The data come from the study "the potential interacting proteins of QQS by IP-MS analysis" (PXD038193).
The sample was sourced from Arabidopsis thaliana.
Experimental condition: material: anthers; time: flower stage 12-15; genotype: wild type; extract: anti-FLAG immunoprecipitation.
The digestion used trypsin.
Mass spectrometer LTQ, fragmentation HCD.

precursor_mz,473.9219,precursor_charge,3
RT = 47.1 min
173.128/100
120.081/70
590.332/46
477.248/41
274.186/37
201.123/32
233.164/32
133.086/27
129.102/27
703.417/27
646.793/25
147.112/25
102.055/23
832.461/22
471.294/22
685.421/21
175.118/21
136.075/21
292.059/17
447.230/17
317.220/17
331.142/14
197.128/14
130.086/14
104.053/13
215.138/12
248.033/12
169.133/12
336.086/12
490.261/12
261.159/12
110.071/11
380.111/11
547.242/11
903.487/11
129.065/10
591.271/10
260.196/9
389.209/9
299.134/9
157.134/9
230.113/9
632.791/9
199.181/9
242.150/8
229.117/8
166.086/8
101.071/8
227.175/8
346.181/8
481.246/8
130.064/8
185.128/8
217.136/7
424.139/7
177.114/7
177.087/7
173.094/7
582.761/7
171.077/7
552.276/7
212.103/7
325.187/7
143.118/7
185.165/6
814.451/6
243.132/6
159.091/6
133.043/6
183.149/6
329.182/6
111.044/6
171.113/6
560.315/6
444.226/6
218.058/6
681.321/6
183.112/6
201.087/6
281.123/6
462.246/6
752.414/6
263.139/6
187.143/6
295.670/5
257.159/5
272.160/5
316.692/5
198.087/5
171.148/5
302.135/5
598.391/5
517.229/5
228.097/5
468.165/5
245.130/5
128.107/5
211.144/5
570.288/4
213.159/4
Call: SIAGSTAEILC(cam)GLK
Reliability: very strong
Modified residues: carbamidomethylation on C11; Formula: C60H106N16O21S; Source protein: F9L1.8 protein (FNRL, Q9XI55); Neutral mass: 1418.744 Da; Residues whose order the peaks leave open: S1-I2, S5-T6
Fragment matches: 147.112 y1, 260.196 y2, 317.220 y3, 477.248 y4, 590.332 y5, 295.670 y5²⁺, 703.417 y6, 832.461 y7, 903.487 y8, 201.123 b2, 272.160 b3, 329.182 b4, 129.102 y1-H2O, 130.086 y1-NH3, 814.451 y7-H2O, 183.112 b2-H2O, 570.288 b7-H2O, 173.128 a2, 242.150 int IAG, 302.135 int TAE, 331.142 int LC(cam)G, 444.226 int ILC(cam)G, 102.055 imm E, 133.043 imm C(cam)